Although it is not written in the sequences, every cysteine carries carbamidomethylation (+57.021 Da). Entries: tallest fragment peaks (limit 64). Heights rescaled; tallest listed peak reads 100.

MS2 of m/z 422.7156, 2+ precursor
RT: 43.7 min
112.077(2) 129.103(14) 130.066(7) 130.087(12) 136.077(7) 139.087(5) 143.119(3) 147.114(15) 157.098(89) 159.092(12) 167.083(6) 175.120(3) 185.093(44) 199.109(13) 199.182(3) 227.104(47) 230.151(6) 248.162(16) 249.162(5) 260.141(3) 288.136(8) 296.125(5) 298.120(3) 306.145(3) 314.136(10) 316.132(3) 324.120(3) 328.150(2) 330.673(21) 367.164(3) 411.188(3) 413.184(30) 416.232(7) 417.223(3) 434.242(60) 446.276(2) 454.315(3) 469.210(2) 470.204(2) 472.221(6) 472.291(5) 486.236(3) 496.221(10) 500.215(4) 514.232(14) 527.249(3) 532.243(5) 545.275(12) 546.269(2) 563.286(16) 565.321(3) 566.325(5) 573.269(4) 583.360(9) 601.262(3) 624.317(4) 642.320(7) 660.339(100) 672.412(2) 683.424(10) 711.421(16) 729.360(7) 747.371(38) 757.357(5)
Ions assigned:
147.114,y1+ +K
248.162,y2+ +T
434.242,y3+ +W
563.286,y4+ +E
660.339,y5+ +P
330.673,y5++
747.371,y6+ +S
185.093,b2+ +PS
411.188,b4+ +PE
129.103,y1-H2O+
130.087,y1-NH3+
230.151,y2-H2O+
416.232,y3-H2O+
545.275,y4-H2O+
729.360,y6-H2O+
167.083,b2-H2O+
157.098,a2+
199.109,int PE-CO
227.104,int PE
260.141,int WT-CO
288.136,int WT
296.125,int SPE-H2O
298.120,int EW-H2O
314.136,int SPE
316.132,int EW
413.184,int PEW
500.215,int SPEW
514.232,int PEWT
159.092,immonium W
Peptide matches: {"PSPEWTK": "99%"}
Elemental formula: C39H57N9O12
Theoretical neutral mass: 843.4127 Da
Share of listed intensity explained: 79%
Protein match: Pseudouridylate synthase TRUB1 (TRUB1, Q8WWH5)
Location: 100-106
Observed mass: 843.417 Da
Stretches of unproven order: none

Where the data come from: The sample is from Homo sapiens. Ion dissociation was performed by HCD.